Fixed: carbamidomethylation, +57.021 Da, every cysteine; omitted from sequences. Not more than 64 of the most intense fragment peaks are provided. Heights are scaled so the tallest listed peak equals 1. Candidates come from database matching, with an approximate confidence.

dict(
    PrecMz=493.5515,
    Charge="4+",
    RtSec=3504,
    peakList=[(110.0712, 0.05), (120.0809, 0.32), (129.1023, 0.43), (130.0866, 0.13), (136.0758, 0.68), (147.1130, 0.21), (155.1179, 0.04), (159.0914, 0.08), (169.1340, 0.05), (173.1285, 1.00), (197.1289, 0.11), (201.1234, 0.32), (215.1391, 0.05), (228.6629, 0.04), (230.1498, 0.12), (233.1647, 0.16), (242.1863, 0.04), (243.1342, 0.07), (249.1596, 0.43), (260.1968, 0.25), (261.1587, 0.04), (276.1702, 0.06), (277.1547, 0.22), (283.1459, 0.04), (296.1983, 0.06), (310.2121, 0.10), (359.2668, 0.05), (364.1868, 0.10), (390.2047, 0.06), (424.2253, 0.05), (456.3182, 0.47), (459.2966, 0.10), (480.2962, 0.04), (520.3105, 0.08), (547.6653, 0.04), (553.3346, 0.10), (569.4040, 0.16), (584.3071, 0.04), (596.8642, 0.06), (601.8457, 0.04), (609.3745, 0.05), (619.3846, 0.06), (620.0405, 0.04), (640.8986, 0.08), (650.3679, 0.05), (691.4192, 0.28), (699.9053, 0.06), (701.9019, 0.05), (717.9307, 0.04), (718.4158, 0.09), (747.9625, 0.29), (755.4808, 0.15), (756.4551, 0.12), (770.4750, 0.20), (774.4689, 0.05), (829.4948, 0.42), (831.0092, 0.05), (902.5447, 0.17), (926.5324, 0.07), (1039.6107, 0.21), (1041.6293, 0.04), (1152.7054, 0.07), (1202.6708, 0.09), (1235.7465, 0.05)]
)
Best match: LSLYLTKIHFWLPVLK [confident]
Formula: C100H155N21O20
Calculated mass: 1970.1757 Da
Intensity explained: 80%
Cleavages seen: 15 of 15
Precursor neutral mass: 1970.177 Da
Assigned peaks: 173.13 a2, 136.08 imm. Y, 456.32 y4, 129.10 y1-H2O, 249.16 int(LY-CO), 829.49 y13++, 201.12 b2, 120.08 imm. F, 747.96 y12++, 691.42 y11++, 260.20 y2, 277.15 int(LY), 147.11 y1, 1039.61 y8, 902.54 y7, 569.40 y5, 755.48 y6, 130.09 y1-NH3, 230.15 int(TK), 197.13 int(PV), 364.19 int(SLY), 553.33 y13+++, 310.21 int(LPV), 640.90 y10++, 159.09 imm. W, 520.31 y8++, 1152.71 y9, 296.20 b3-H2O, 215.14 int(LT), 169.13 int(PV-CO), 701.90 b11++, 110.07 imm. H, 359.27 y3, 228.66 y4++, 242.19 y2-H2O, 480.30 int(TKIH), 620.04 y15+++

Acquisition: Conditions of this sample: run type: standard. Peptides were fragmented with HCD. No biological sample was used; the peptides were synthesised.